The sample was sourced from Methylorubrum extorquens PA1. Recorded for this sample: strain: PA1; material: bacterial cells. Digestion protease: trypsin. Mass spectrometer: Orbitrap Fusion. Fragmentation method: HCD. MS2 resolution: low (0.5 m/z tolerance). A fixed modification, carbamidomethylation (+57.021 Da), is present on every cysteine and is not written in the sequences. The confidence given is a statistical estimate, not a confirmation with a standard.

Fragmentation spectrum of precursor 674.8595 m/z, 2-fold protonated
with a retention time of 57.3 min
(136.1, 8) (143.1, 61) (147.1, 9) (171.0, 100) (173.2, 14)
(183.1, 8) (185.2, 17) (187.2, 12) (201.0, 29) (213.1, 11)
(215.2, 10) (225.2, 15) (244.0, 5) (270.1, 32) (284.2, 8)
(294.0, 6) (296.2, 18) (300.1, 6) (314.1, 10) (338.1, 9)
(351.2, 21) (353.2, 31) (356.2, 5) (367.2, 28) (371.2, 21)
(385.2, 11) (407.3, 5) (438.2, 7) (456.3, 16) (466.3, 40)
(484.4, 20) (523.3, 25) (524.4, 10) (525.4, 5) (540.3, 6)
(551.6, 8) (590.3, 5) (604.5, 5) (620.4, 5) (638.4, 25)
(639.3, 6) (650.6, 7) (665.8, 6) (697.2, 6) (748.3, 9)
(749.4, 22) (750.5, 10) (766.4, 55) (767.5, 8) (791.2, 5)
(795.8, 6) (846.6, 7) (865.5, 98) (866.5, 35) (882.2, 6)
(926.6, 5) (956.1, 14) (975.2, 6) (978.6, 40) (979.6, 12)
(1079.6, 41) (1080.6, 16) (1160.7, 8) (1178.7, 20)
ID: AVVTLVQDGDGFK
Confidence in the match: secure
Modified residues: none
Formula: C60H97N15O20
Theoretical neutral mass: 1347.7034 Da
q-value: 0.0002
Precursor neutral mass: 1347.704 Da
Matched peaks:
171.0: b2
865.5: y8
143.1: a2
766.4: y7
1079.6: y10
978.6: y9
466.3: y4
866.5: y8 13C
270.1: b3
353.2: b4-H2O
523.3: y5
638.4: y6
749.4: y7-NH3
351.2: y3
371.2: b4
1178.7: y11
484.4: b5
1080.6: y10 13C
979.6: y9 13C
750.5: y7-NH3 13C
524.4: y5 13C
748.3: y7-H2O
147.1: y1
1160.7: y11-H2O
767.5: y7 13C
639.3: y6 13C
540.3: y10(2+)
620.4: y6-H2O